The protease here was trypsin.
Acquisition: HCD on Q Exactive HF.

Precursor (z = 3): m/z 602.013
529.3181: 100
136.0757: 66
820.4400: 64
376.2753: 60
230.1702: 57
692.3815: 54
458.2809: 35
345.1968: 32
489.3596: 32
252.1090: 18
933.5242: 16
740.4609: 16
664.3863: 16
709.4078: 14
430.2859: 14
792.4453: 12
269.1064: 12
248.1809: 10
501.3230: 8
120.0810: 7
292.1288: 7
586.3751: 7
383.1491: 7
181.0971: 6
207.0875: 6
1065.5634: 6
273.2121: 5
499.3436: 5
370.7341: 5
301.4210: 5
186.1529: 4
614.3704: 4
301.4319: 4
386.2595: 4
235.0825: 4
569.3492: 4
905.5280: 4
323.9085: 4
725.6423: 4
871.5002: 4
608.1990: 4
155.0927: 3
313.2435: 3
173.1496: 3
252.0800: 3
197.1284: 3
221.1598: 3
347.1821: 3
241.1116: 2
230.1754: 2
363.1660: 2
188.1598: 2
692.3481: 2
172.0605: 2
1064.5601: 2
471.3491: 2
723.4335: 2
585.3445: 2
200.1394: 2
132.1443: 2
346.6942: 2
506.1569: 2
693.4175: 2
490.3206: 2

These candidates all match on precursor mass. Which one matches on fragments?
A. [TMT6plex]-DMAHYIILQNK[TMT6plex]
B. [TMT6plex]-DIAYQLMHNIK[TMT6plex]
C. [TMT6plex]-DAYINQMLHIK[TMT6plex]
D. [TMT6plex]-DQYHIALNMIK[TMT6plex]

The answer is B, [TMT6plex]-DIAYQLMHNIK[TMT6plex]. Matching the b and y ions to the spectrum gives 3 for A, 12 for B, 4 for C and 3 for D.

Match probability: 99%
Fragment matches:
376.2753 y1
489.3596 y2
740.4609 y4
370.7341 y4^2+
871.5002 y5
345.1968 b1
458.2809 b2
529.3181 b3
692.3815 b4
820.4400 b5
933.5242 b6
1064.5601 b7
471.3491 y2-H2O
586.3751 y3-NH3
723.4335 y4-NH3
430.2859 a2
501.3230 a3
664.3863 a4
792.4453 a5
905.5280 a6
241.1116 int MH-CO
252.1090 int HN
269.1064 int MH
292.1288 int YQ
363.1660 int AYQ
383.1491 int MHN
136.0757 Y immonium
230.1702 intact tag